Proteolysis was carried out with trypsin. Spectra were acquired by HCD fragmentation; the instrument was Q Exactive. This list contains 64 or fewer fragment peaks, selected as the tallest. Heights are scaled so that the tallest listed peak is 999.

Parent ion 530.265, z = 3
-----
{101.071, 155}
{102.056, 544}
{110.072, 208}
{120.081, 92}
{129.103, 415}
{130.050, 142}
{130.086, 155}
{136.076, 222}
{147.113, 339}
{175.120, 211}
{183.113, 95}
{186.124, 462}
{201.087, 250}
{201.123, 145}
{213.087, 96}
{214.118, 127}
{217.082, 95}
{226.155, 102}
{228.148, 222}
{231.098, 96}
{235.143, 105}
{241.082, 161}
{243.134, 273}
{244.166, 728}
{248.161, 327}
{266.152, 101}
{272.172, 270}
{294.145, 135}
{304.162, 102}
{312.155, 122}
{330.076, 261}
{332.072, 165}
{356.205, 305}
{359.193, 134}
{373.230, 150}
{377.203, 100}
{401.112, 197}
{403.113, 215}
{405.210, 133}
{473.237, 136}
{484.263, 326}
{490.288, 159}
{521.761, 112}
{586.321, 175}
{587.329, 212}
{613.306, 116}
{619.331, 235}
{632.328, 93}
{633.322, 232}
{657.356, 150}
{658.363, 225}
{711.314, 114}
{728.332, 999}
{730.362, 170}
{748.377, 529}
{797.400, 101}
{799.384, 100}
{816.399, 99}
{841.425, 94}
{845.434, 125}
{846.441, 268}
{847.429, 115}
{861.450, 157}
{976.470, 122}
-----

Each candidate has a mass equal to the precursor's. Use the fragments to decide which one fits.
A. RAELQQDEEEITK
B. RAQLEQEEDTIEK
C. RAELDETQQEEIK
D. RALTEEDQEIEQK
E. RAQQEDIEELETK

E, sequence RAQQEDIEELETK. Matches (b and y ions) = 7 for A, 5 for B, 2 for C, 2 for D and 13 for E.

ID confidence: high
Fragment ions: Imm-Q (101.07), Imm-E (102.06), y1-H2O (129.10), y1-NH3 (130.09), y1 (147.11), b2 (228.15), y2 (248.16), b3 (356.21), y3-H2O (359.19), y3 (377.20), b4 (484.26), y4 (490.29), b5 (613.31), y5 (619.33), b6 (728.33), y6-H2O (730.36), y6 (748.38), b7 (841.43), y7 (861.45)